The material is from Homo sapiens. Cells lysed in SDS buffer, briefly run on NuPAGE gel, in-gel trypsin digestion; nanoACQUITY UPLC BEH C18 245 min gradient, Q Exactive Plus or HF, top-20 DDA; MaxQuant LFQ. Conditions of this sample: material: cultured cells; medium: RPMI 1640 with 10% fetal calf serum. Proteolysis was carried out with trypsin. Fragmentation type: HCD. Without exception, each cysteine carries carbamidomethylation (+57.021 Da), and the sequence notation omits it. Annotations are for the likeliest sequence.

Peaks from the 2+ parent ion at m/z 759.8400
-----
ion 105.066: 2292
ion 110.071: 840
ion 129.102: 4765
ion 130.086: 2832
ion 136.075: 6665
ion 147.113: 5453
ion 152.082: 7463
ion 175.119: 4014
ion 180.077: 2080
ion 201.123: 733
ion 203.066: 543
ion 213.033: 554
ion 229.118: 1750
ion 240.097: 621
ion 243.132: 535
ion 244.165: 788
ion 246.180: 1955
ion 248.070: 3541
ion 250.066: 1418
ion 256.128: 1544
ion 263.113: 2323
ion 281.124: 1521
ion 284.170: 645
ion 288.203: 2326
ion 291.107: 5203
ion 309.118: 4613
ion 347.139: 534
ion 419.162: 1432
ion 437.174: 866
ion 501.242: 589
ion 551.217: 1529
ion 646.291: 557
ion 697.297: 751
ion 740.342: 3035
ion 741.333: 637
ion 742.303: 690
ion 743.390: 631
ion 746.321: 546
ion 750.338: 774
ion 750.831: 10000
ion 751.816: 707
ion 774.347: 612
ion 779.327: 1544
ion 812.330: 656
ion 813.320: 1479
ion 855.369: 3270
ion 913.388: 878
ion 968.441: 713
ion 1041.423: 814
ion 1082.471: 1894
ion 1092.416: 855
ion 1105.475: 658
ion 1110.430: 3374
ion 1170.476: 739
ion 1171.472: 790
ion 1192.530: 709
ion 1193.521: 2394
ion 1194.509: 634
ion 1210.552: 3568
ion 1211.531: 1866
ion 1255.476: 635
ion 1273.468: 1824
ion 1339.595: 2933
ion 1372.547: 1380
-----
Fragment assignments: 147.11 [y1 +K], 246.18 [y2 +V], 740.34 [y7], 855.37 [y8 +D], 968.44 [y9 +I], 1210.55 [y11 +QN], 1339.60 [y12 +E], 180.08 [b1 +(+42.01)-H], 309.12 [b2 +E], 437.17 [b3 +Q], 551.22 [b4 +N], 779.33 [b6 +ID], 1110.43 [b10], 1273.47 [b11 +Y], 1372.55 [b12 +V], 129.10 [y1-H2O], 130.09 [y1-NH3], 1192.53 [y11-H2O], 1193.52 [y11-NH3], 291.11 [b2-H2O], 419.16 [b3-H2O], 646.29 [b5-H2O], 1092.42 [b10-H2O], 1255.48 [b11-H2O], 152.08 [a1], 281.12 [a2], 750.83 [precursor-H2O++], 201.12 [int. ID-CO], 229.12 [int. ID], 110.07 [H immonium], 136.08 [Y immonium]
Possible sequences:
1) (+42.01)-HEQNIDCGGGYVK, 0.99
PTMs: acetylation on the N-terminus; Calculated monoisotopic mass: 1517.6569 Da; Precursor mass error: +5.6 ppm; Matched intensity: 69%; Backbone bonds with an ion: 9 of 12; From protein: Calreticulin (CALR, P27797); Residues: 99-111; Precursor neutral mass: 1517.665 Da